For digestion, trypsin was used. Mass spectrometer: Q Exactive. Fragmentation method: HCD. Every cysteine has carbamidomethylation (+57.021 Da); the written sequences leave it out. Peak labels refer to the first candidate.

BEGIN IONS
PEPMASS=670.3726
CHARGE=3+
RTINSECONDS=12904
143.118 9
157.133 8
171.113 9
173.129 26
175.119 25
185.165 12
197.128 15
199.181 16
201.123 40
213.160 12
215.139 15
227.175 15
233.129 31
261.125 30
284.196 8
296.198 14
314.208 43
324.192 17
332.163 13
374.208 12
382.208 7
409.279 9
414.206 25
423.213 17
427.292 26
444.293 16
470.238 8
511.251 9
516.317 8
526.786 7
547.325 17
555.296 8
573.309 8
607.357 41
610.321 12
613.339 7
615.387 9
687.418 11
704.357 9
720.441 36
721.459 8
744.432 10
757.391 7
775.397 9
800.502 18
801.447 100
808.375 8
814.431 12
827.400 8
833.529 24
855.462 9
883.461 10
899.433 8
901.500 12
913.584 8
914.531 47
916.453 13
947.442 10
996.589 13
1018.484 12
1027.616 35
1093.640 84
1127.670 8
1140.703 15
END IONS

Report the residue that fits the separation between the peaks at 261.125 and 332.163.
The difference is 71.038, which corresponds to alanine (A), residue mass 71.037.

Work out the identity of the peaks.
mz,ion
175.119,y1 +R
444.293,y4 +AVV
607.357,y5 +Y
720.441,y6 +L
833.529,y7 +L
996.589,y8 +Y
1093.640,y9 +P
547.325,y9++
261.125,b2 +M(+15.99)L
332.163,b3 +A
573.309,b5 +LQ
916.453,b9
197.128,b2-CH4SO
555.296,b5-H2O
827.400,b8-H2O
899.433,b9-NH3
233.129,a2
374.208,int. PYL

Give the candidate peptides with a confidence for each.
M(+15.99)LALQGNTAPYLLYAVVR
Chance of being right: 90%
Close rivals: none in contention
Probably mixed in: SIILLGEVIVER (2+, m/z 670.91): b2 201.123, b3 314.208, b4 427.292, y4 516.317, y5 615.387, y7 801.447, y8 914.531, y9 1027.616, y10 1140.703